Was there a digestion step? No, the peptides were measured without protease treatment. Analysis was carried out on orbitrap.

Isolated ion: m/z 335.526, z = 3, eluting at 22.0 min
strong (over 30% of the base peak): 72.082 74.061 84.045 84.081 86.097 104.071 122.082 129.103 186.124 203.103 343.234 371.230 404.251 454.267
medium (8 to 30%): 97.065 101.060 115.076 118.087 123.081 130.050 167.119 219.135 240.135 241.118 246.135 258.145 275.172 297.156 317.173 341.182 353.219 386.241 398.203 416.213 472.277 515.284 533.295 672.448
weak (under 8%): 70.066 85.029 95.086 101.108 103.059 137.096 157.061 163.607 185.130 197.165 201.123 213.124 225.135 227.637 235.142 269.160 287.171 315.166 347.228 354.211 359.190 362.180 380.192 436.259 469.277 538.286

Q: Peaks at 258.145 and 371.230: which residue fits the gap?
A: It works out to 113.085, which fits leucine or isoleucine (L/I) (residue mass 113.084).

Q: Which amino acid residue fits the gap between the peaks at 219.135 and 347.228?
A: That is a gap of 128.093, so it matches lysine (K) (residue mass 128.095).

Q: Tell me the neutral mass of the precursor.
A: From (m/z − 1.00728) × 3 we get 1003.556 Da.

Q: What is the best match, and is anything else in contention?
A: KEITEGKTV (near certain)

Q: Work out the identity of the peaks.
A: y(1) (118.087) | y(2) (219.135) | y(3) (347.228) | y(4) (404.251) | y(5) (533.295) | b(2) (258.145) | b(3) (371.230) | b(4) (472.277) | y(2)-H2O (201.123) | y(4)-H2O (386.241) | y(5)-H2O (515.284) | b(2)-H2O (240.135) | b(2)-NH3 (241.118) | b(3)-H2O (353.219) | b(4)-H2O (454.267) | b(4)-H2O++ (227.637) | a(1) (101.108) | a(3) (343.234) | internal-GKT-H2O (269.160) | internal-GKT (287.171) | internal-EGK-H2O (297.156) | internal-EGK (315.166) | internal-TEGK (416.213) | imm V (72.082) | imm T (74.061) | imm E-H2O (84.045) | imm K-NH3 (84.081) | imm L/I (86.097)